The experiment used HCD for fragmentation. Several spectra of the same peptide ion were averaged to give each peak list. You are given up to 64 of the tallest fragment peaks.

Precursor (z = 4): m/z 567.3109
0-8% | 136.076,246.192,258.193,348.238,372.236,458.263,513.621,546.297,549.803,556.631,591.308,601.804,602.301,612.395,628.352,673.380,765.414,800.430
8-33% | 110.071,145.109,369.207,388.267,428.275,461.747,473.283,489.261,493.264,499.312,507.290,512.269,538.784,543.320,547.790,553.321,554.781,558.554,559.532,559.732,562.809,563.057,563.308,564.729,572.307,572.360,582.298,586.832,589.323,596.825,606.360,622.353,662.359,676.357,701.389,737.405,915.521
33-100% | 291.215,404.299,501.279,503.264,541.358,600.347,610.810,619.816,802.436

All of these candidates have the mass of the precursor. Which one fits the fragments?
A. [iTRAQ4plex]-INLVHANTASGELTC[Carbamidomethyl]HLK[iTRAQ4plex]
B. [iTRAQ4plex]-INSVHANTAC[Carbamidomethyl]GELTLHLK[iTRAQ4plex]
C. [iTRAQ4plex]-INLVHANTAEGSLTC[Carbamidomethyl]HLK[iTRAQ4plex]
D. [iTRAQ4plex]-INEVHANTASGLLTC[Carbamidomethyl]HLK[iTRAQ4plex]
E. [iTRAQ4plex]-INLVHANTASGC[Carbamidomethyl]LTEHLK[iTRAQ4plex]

Candidate D. Ion matches (b and y): 10 for A, 6 for B, 10 for C, 24 for D and 5 for E.

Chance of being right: 0.99
Peaks accounted for: 110.071 is immonium H; 145.109 is whole tag; 258.193 is b(1); 291.215 is y(1); 369.207 is b(5)^2+; 372.236 is b(2); 404.299 is y(2); 458.263 is y(6)^2+; 461.747 is b(7)^2+; 473.283 is a(3); 501.279 is b(3); 503.264 is b(8)-H2O^2+; 512.269 is b(8)^2+; 538.784 is b(9)-H2O^2+; 541.358 is y(3); 543.320 is y(8)^2+; 547.790 is b(9)^2+; 562.809 is precursor-H2O^4+; 563.057 is precursor-NH3^4+; 563.308 is precursor-NH3^4+ iso1; 572.360 is a(4); 582.298 is b(10)-H2O^2+; 586.832 is y(9)^2+; 589.323 is y(15)^3+; 591.308 is b(10)^2+; 600.347 is b(4); 610.810 is b(11)-H2O^2+; 619.816 is b(11)^2+; 622.353 is y(10)^2+; 676.357 is b(12)^2+; 701.389 is y(4); 737.405 is b(5); 765.414 is y(13)^2+; 802.436 is y(5); 915.521 is y(6)